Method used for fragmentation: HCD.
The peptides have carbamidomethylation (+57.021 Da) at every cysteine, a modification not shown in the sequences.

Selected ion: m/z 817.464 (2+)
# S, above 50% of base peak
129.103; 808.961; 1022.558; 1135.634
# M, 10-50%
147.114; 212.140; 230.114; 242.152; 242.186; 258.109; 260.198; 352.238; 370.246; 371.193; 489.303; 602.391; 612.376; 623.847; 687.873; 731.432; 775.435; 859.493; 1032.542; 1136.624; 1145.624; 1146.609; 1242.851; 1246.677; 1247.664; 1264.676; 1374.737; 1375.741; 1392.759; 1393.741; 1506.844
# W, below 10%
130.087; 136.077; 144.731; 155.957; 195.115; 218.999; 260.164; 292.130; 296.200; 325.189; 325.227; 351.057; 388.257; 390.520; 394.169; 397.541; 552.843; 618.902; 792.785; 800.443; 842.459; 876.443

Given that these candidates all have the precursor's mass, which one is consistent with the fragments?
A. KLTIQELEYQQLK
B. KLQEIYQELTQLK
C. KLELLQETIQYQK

Choice B, KLQEIYQELTQLK. Ion types: b and y; matched: 9 for A, 21 for B and 3 for C.

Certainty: 99%
Peak identities:
  129.10 y1-H2O
  130.09 y1-NH3
  136.08 imm. Y
  147.11 y1
  230.11 int TQ
  242.15 int LQ
  242.19 b2
  258.11 int QE
  260.20 y2
  292.13 int YQ
  352.24 b3-H2O
  370.25 b3
  371.19 int LQE
  388.26 y3
  489.30 y4
  602.39 y5
  612.38 b5
  623.85 b10++
  687.87 b11++
  731.43 y6
  775.44 b6
  808.96 p-NH3++
  842.46 y7-NH3
  859.49 y7
  1022.56 y8
  1032.54 b8
  1135.63 y9
  1145.62 b9
  1246.68 b10
  1247.66 y10-NH3
  1264.68 y10
  1374.74 b11
  1375.74 y11-NH3
  1392.76 y11